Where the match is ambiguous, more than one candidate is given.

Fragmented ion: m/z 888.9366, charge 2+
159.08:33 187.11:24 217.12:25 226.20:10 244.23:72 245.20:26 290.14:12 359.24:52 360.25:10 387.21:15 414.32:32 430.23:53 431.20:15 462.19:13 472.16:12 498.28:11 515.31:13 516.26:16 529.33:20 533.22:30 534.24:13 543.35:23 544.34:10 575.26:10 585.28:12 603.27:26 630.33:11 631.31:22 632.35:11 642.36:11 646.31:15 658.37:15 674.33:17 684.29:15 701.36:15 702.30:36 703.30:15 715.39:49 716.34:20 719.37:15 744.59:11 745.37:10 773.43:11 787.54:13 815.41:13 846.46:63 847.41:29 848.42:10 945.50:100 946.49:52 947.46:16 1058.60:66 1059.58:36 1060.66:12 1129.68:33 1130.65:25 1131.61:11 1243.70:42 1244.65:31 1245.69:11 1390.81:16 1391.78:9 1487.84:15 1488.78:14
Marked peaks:
159.08: a2+
187.11: b2+
226.20: y2-H2O+
244.23: y2+
290.14: b3+
359.24: a4+
387.21: b4+
414.32: y4+
516.26: b5-H2O+
529.33: y5+
534.24: b5+
630.33: b6-H2O+
631.31: b6-NH3+
632.35: b6-NH3+ 13C
658.37: y6+
701.36: b7-H2O+
702.30: b7-NH3+
703.30: b7-NH3+ 13C
715.39: y7+
716.34: y7+ 13C
719.37: b7+
744.59: y14++
815.41: b8-NH3+
846.46: y8+
847.41: y8+ 13C
945.50: y9+
946.49: y9+ 13C
1058.60: y10+
1059.58: y10+ 13C
1129.68: y11+
1130.65: y11+ 13C
1243.70: y12+
1244.65: y12+ 13C
1390.81: y13+
1391.78: y13+ 13C
1487.84: y14+
1488.78: y14+ 13C
Possible sequences:
1. SVCPFNAIVMGEDGLPK - high
Molecular formula: C78H125N19O24S2
Calculated monoisotopic mass: 1775.8586 Da
Cleavages seen: 13 of 16
Order taken from the database: S1-V2, G14-L15, P16-K17

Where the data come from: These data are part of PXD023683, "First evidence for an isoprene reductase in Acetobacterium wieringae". Conditions of this sample: organism: enrichment culture (Acetobacterium wieringae and Comamonas sp.); material: cells; medium: H2/bicarbonate minimal medium; treatment: isoprene; time: 10 days. The sample was digested using trypsin. Instrument and fragmentation method: Orbitrap Fusion Lumos, HCD. Fragment m/z values are accurate only to about 0.5.